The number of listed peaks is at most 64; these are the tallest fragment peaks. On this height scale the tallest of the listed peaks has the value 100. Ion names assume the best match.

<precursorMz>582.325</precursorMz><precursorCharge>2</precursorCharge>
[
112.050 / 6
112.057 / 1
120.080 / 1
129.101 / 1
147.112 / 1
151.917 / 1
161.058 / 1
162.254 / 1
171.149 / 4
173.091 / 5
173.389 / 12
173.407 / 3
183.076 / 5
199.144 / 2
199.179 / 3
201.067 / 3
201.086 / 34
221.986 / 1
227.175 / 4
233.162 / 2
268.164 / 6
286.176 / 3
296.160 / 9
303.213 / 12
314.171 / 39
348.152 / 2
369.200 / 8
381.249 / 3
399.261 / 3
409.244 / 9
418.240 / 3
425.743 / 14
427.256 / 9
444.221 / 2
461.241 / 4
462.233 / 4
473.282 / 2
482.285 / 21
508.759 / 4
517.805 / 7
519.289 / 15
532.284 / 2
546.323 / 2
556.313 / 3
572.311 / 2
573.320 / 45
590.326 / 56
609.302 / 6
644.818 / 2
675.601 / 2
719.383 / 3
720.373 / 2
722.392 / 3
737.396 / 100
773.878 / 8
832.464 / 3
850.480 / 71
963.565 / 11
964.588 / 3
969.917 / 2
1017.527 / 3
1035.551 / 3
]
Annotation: 147.112 -> y1, 303.213 -> y2, 418.240 -> y3, 519.289 -> y4, 590.326 -> y5, 737.396 -> y6, 369.200 -> y6++, 850.480 -> y7, 425.743 -> y7++, 963.565 -> y8, 482.285 -> y8++, 517.805 -> y9++, 201.086 -> b2, 314.171 -> b3, 427.256 -> b4, 1017.527 -> b9, 129.101 -> y1-H2O, 572.311 -> y5-H2O, 719.383 -> y6-H2O, 720.373 -> y6-NH3, 832.464 -> y7-H2O, 473.282 -> y8-H2O++, 183.076 -> b2-H2O, 296.160 -> b3-H2O, 409.244 -> b4-H2O, 556.313 -> b5-H2O, 173.091 -> a2, 286.176 -> a3, 399.261 -> a4, 573.320 -> prec-H2O++, 199.179 -> int. IL-CO, 227.175 -> int. IL, 444.221 -> int. ATDR, 120.080 -> F immonium
Best candidate: Q(+0.98)AILFATDRK (0.99)
Precursor neutral mass: 1162.635 Da

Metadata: Biological source: Ferrimicrobium acidiphilum DSM 19497. Proteins were subjected to digestion with trypsin. The instrument was Orbitrap Fusion, and the fragmentation method was HCD.